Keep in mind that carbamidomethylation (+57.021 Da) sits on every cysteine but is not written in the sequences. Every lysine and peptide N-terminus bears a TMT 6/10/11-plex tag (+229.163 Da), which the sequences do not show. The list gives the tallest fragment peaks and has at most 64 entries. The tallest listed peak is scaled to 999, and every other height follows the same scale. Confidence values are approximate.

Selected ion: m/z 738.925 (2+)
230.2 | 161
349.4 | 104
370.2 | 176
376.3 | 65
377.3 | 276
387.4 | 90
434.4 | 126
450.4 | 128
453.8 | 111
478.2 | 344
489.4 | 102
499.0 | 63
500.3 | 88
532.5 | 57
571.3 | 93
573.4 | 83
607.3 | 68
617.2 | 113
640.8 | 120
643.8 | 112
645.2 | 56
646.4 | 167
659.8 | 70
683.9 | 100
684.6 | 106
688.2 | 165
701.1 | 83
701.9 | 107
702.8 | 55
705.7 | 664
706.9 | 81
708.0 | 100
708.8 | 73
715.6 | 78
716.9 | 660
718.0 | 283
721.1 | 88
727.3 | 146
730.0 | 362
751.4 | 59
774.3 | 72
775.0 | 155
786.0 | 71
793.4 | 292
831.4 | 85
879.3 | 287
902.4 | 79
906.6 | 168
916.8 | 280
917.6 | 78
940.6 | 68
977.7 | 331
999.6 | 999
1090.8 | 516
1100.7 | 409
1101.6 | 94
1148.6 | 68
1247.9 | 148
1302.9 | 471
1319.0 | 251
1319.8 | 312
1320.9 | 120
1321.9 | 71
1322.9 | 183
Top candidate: FTPAFLALPDR (99%)
PTMs: only the fixed ones; Formula: C68[13C]4H110N15[15N]O17; Calculated monoisotopic mass: 1475.8339 Da; Backbone bonds with an ion: 8 of 10; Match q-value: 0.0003; Protein: Uncharacterized protein (PAPYR_2963, A0ABQ8UT65); Position in protein: 61-71; Protein's organism: Paratrimastix pyriformis; Order not fixed by the main ion series: P3-A4, P9-D10
Fragment ions: 999.6: y9, 1090.8: b8, 1302.9: b10, 1100.7: y10, 730.0: precursor-H2O 2+, 478.2: b2, 977.7: b7, 793.4: b5, 377.3: b1, 370.2: y3-NH3, 906.6: b6, 646.4: b4, 450.4: a2, 349.4: a1, 1101.6: y10 13C, 571.3: y5, 387.4: y3, 500.3: y4, 831.4: y7

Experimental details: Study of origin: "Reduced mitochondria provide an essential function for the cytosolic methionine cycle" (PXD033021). Material from Paratrimastix pyriformis was analysed. Experimental condition: material: cells; tmt channels: differential centrifugation subcellular fractions (LOPIT). Enzyme: trypsin. Recorded with CID fragmentation (instrument: Orbitrap Fusion). Fragment tolerance: 0.5 m/z.